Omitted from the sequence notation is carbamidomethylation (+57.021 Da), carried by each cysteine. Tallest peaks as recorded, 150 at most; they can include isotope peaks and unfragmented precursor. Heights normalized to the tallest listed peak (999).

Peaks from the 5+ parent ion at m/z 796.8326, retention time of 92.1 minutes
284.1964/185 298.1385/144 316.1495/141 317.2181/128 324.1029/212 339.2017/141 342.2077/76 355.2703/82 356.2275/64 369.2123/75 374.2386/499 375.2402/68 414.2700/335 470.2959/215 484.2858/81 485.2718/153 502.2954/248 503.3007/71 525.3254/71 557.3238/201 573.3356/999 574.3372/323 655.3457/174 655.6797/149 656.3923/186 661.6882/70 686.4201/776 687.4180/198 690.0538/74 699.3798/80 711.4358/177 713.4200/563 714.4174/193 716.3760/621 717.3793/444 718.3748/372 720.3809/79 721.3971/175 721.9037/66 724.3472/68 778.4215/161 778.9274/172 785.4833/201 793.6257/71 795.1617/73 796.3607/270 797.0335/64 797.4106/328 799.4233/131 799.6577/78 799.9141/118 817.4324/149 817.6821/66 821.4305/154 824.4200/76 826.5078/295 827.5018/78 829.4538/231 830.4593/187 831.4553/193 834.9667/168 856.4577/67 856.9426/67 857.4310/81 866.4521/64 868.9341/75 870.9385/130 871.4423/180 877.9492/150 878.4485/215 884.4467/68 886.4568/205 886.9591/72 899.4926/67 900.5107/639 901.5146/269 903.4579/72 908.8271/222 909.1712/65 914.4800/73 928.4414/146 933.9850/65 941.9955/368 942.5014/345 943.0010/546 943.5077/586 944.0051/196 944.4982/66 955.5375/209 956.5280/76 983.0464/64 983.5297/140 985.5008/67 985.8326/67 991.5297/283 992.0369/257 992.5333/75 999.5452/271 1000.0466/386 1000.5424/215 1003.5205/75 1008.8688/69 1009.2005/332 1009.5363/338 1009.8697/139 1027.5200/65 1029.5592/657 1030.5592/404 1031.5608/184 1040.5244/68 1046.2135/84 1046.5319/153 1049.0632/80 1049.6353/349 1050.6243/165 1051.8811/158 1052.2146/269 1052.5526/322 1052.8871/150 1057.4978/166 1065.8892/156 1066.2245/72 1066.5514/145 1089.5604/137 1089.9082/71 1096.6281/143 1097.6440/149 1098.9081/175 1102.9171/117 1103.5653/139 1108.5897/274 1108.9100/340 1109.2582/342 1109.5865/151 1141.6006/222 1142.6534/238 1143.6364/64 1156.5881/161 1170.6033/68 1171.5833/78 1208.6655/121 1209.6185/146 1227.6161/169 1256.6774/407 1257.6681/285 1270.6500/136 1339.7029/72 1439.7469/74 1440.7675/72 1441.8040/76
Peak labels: 317.2181 y(3) +IGK, 374.2386 y(4) +G, 502.2954 y(5) +Q, 573.3356 y(6) +A, 686.4201 y(7) +I, 785.4833 y(8) +V, 900.5107 y(9) +D, 1029.5592 y(10) +E, 1142.6534 y(11) +I, 1256.6774 y(12) +N, 1441.8040 y(14) +GK, 721.3971 y(14)^2, 778.4215 y(15)^2 +N, 834.9667 y(16)^2 +L, 899.4926 y(17)^2 +E, 943.0010 y(18)^2 +S, 999.5452 y(19)^2 +I, 1049.0632 y(20)^2 +V, 1008.8688 y(28)^3, 1051.8811 y(29)^3 +E, 1089.5604 y(30)^3 +I, 1108.5897 y(31)^3 +G, 1170.6033 y(33)^3 +SV, 355.2703 b(3) +KIL, 470.2959 b(4) +D, 557.3238 b(5) +S, 656.3923 b(6) +V, 713.4200 b(7) +G, 826.5078 b(8) +I, 955.5375 b(9) +E, 1141.6006 b(11) +AD, 877.9492 b(16)^2, 941.9955 b(17)^2 +K, 991.5297 b(18)^2 +V, 356.2275 y(4)-H2O, 485.2718 y(5)-NH3, 868.9341 b(16)-H2O^2, 284.1964 internal VIA, 298.1385 internal LDS-H2O, 316.1495 internal LDS, 375.2402 y(4) 13C, 503.3007 y(5) 13C, 574.3372 y(6) 13C, 687.4180 y(7) 13C, 714.4174 b(7) 13C, 721.9037 y(14)^2 13C, 778.9274 y(15)^2 13C, 878.4485 b(16)^2 13C, 901.5146 y(9) 13C, 942.5014 b(17)^2 13C, 943.5077 y(18)^2 13C, 944.0051 y(18)^2 13C2, 944.4982 y(18)^2 13C3, 992.0369 b(18)^2 13C, 992.5333 b(18)^2 13C2, 1000.0466 y(19)^2 13C, 1000.5424 y(19)^2 13C2, 1009.2005 y(28)^3 13C, 1009.5363 y(28)^3 13C2, 1009.8697 y(28)^3 13C3, 1030.5592 y(10) 13C, 1031.5608 y(10) 13C2, 1052.2146 y(29)^3 13C, 1052.5526 y(29)^3 13C2, 1052.8871 y(29)^3 13C3
Candidates:
1. KILDSVGIEADDDRLNKVISELNGKNIEDVIAQGIGK with an M+1 precursor (highly likely, 90%)
Formula: C171H292N48O60; Bond coverage: 26 of 36; Protein: Large ribosomal subunit protein P2 (RPLP2, P05387); Order taken from the database: K1-L3, A10-D11, D12-N16, G24-K25, I35-K37

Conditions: Origin (species): Homo sapiens. Sample details: clinical group: rheumatoid arthritis; material: CD14+ monocytes; method: LC-MS/MS Q Exactive. The proteins had been digested by trypsin. Tandem mass spectra were obtained by HCD.